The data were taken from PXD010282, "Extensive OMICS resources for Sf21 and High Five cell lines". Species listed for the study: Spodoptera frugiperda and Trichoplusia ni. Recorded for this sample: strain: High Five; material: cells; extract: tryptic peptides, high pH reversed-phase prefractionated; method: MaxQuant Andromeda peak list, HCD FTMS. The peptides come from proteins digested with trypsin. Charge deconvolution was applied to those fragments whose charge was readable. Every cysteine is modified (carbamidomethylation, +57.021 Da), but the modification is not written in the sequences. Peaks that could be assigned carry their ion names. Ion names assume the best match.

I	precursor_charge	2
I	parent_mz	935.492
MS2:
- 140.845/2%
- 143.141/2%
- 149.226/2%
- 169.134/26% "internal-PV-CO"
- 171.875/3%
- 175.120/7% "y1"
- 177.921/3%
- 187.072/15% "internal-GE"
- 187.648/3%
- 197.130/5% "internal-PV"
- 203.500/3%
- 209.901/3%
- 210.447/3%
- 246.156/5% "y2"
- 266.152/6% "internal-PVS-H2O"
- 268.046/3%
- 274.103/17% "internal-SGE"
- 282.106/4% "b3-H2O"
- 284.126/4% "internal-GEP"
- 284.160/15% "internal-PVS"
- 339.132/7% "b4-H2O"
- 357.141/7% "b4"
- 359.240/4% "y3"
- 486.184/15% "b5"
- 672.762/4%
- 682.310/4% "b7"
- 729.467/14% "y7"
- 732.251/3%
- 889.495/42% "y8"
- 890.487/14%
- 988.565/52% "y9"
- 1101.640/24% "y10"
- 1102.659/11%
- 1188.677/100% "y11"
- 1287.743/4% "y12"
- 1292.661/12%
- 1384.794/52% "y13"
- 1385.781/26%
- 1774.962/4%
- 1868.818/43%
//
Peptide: (pyro)-QTSGEPVSLVCGSLLLAR - 0.99
Molecular formula: C80H136N22O27S; Monoisotopic mass: 1868.9666 Da; Matched intensity: 75%; Bonds covered: 11 of 17; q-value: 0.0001; Protein: Protein transport protein Sec31A isoform X1 (LOC113497802, A0A7E5VYH3); Residues: 615-632; Taxon: Trichoplusia ni; Observed mass: 1868.969 Da